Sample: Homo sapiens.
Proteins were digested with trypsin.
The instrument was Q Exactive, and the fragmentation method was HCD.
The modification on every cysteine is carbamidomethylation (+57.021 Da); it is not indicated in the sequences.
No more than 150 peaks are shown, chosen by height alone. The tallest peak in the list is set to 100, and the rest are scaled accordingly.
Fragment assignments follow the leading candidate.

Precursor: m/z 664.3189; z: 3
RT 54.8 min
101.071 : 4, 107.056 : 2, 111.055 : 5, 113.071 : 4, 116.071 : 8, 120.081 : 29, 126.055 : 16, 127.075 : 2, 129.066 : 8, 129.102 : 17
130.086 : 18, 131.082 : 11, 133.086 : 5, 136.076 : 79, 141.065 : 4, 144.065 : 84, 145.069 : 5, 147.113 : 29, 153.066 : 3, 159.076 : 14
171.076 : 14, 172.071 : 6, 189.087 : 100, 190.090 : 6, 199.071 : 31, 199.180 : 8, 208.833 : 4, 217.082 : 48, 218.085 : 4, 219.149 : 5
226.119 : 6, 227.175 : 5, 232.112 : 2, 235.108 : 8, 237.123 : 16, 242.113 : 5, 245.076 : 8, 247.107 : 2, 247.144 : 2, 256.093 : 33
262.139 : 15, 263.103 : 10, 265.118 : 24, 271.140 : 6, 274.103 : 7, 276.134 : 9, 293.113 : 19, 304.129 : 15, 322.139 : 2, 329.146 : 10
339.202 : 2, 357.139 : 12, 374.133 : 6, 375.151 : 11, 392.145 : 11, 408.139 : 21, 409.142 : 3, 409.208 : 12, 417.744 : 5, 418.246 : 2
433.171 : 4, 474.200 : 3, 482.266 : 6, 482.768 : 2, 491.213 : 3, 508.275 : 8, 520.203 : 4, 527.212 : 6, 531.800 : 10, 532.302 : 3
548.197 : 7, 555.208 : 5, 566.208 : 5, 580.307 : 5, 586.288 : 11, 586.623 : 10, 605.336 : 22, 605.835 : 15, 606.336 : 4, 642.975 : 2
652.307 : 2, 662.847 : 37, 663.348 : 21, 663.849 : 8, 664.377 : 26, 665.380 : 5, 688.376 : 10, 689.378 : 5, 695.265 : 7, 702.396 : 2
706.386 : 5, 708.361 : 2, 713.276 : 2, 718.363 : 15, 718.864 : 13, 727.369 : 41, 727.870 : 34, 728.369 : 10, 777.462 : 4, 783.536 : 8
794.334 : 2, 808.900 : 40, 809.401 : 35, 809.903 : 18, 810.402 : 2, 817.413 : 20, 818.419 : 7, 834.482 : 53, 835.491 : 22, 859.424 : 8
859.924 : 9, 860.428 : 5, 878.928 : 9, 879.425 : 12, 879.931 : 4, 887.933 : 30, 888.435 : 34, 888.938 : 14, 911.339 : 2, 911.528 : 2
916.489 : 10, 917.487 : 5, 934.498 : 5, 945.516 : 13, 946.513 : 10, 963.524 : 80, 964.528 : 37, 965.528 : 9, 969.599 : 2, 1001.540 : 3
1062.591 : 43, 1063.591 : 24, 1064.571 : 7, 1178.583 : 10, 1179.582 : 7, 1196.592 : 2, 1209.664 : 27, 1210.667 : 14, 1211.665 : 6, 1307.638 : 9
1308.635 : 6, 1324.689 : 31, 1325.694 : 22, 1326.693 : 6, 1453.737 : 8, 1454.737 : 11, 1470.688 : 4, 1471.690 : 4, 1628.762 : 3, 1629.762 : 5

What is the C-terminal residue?
Lysine [K].

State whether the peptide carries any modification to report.
None.

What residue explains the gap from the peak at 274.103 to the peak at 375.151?
The observed gap, 101.048, agrees with the residue mass of threonine (T), 101.048.

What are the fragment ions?
120.081 is Imm-F | 129.102 is y1-H2O | 130.086 is y1-NH3 | 131.082 is int(TG-CO) | 136.076 is Imm-Y | 141.065 is int(TG-H2O) | 147.113 is y1 | 159.076 is int(TG) | 189.087 is a2 | 190.090 is a2 isotope | 199.071 is b2-H2O | 217.082 is b2 | 218.085 is b2 isotope | 219.149 is int(FV-CO) | 235.108 is int(DF-CO) | 237.123 is int(TY-CO) | 245.076 is int(ED) | 247.107 is int(TY-H2O) | 247.144 is int(FV) | 256.093 is b3-H2O | 262.139 is y2 | 263.103 is int(DF) | 265.118 is int(TY) | 274.103 is b3 | 293.113 is int(YE) | 304.129 is int(GTY-H2O) | 322.139 is int(GTY) | 357.139 is b4-H2O | 374.133 is int(EDF-H2O) | 375.151 is b4 | 392.145 is int(EDF) | 408.139 is int(YED) | 409.142 is int(YED) isotope | 409.208 is y3 | 417.744 is y7^2 | 418.246 is y7^2 isotope | 482.266 is y8^2 | 482.768 is y8^2 isotope | 491.213 is int(EDFV) | 508.275 is y4 | 520.203 is b5-H2O | 531.800 is y9^2 | 532.302 is y9^2 isotope | 555.208 is int(YEDF) | 605.336 is y10^2 | 605.835 is y10^2 isotope | 606.336 is y10^2 2nd isotope | 718.363 is y12-H2O^2 | 718.864 is y12-H2O^2 isotope | 727.369 is y12^2 | 727.870 is y12^2 isotope | 728.369 is y12^2 2nd isotope | 777.462 is y6 | 808.900 is y13^2 | 809.401 is y13^2 isotope | 809.903 is y13^2 2nd isotope | 810.402 is y13^2 3rd isotope | 834.482 is y7 | 835.491 is y7 isotope | 859.424 is y14^2 | 859.924 is y14^2 isotope | 860.428 is y14^2 2nd isotope | 878.928 is y15-H2O^2 | 879.425 is y15-NH3^2 | 879.931 is y15-NH3^2 isotope | 887.933 is y15^2 | 888.435 is y15^2 isotope | 888.938 is y15^2 2nd isotope | 911.339 is b8-H2O | 945.516 is y8-H2O | 946.513 is y8-H2O isotope | 963.524 is y8 | 964.528 is y8 isotope | 965.528 is y8 2nd isotope | 1062.591 is y9 | 1063.591 is y9 isotope | 1209.664 is y10 | 1210.667 is y10 isotope | 1211.665 is y10 2nd isotope | 1324.689 is y11 | 1325.694 is y11 isotope | 1326.693 is y11 2nd isotope | 1453.737 is y12 | 1454.737 is y12 isotope

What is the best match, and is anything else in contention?
DTGTYEDFVEGLRVFDK (prob. 99%)

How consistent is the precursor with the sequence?
The m/z calculates to 664.3179, so the error is +1.4 ppm.

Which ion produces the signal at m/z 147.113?
That peak, m/z 147.113, is y1: the last residue (K), charge 1+.

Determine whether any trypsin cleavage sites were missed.
1; cleavage was missed after R13.